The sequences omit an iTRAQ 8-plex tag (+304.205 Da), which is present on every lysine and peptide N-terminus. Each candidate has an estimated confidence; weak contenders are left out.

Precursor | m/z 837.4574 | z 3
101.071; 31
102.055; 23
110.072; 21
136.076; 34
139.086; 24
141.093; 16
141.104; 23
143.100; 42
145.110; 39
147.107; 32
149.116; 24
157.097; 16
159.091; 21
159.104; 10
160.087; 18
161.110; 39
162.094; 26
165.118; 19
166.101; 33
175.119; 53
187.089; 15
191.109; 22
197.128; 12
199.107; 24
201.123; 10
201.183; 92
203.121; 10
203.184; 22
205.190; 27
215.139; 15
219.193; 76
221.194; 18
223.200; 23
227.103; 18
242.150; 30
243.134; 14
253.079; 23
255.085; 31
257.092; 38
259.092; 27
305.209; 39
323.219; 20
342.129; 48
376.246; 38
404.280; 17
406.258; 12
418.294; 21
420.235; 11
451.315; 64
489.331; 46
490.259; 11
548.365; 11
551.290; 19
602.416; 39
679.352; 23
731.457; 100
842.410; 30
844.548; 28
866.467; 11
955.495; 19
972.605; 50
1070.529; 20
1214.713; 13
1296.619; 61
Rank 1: ALLELQLEPEDLYQTFQR
Conf.: 90%
Alternatives: none in contention
Modified residues: only the fixed ones; Elemental formula: C107[13C]7H180N27[15N]O35; Explained intensity: 39%; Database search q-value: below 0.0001; Protein: Eukaryotic translation elongation factor 2 (A0A3Q1G5K9); Protein positions: 163-180; Order not fixed by the main ion series: L7-E8, P9-E10, T15-Q17
Annotated peaks: {"101.071": "Imm-Q", "102.055": "Imm-E", "136.076": "Imm-Y", "175.119": "y1", "305.209": "whole tag", "342.129": "internal PED", "376.246": "b1", "489.331": "b2", "551.290": "y4", "602.416": "b3", "679.352": "y5", "731.457": "b4", "842.410": "y6", "844.548": "b5", "955.495": "y7", "972.605": "b6", "1070.529": "y8", "1214.713": "b8", "1296.619": "y10"}

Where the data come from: The biological source of the sample is Acanthochromis polyacanthus. Sample conditions: material: whole brain; time: juvenile, 5 weeks old; extract: protein, tryptic peptides, SCX fractionated; mixed channels: control and elevated CO2 (short-term, long-term, inter-generational) for sensitive and tolerant parental phenotypes. Enzyme: trypsin. Mass spectrometer: Q Exactive HF.